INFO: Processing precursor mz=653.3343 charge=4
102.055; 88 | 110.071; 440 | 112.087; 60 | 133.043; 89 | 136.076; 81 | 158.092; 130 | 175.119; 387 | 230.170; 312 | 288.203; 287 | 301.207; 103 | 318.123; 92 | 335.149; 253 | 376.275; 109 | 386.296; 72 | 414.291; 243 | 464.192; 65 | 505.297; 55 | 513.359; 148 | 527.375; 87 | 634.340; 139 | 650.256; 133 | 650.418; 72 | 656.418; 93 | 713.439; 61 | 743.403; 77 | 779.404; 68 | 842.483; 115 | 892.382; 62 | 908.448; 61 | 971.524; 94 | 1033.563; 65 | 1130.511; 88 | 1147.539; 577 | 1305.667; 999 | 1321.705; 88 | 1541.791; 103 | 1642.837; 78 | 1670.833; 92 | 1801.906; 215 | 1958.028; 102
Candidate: [TMT6plex]-FQEHC[Carbamidomethyl]PDLERQEAEVHK[TMT6plex]
Confidence: 0.60
Close rivals: none
Measured neutral mass: 2609.308 Da
Peaks accounted for:
  102.06 imm. E
  110.07 imm. H
  112.09 imm. R-NH3
  133.04 imm. C(cam)
  230.17 intact tag
  376.28 y1+
  505.30 b2+
  634.34 b3+
  1305.67 prec++

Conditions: Origin (species): Homo sapiens. Conditions of this sample: material: esophageal biopsy; multiplexed: Barrett's esophagus, paired adjacent normal and non-Barrett's control biopsies. Digestion protease: trypsin. Tandem mass spectra were obtained on Q Exactive HF-X. Fragment m/z values are singly charged equivalents where a charge could be assigned, and as recorded otherwise.